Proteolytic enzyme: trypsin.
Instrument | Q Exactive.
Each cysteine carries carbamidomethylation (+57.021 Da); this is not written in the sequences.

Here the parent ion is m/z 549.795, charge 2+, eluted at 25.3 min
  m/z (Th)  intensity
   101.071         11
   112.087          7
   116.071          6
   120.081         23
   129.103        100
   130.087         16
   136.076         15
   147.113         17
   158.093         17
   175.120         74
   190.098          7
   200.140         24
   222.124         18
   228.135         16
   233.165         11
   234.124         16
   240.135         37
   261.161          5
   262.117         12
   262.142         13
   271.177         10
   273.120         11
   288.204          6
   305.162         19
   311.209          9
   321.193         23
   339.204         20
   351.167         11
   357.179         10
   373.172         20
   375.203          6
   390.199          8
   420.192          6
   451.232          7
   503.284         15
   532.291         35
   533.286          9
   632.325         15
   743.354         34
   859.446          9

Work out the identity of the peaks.
147.113 [y1 +K]; 262.142 [y2 +D]; 390.199 [y3 +Q]; 503.284 [y4 +L]; 632.325 [y5 +E]; 240.135 [b2 +(pyro)-QK]; 339.204 [b3 +V]; 129.103 [y1-H2O]; 130.087 [y1-NH3]; 373.172 [y3-NH3]; 743.354 [y6-NH3]; 222.124 [b2-H2O]; 321.193 [b3-H2O]; 311.209 [a3]; 357.179 [VQE internal]; 101.071 [imm(Q)]

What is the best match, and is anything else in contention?
1) (pyro)-QKVQELQDK | very strong

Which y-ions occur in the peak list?
y1, y2, y3, y4 and y5.

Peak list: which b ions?
b2 and b3.

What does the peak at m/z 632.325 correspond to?
At m/z 632.325 the ion is y5, which denotes the last 5 residues (ELQDK), charge 1+.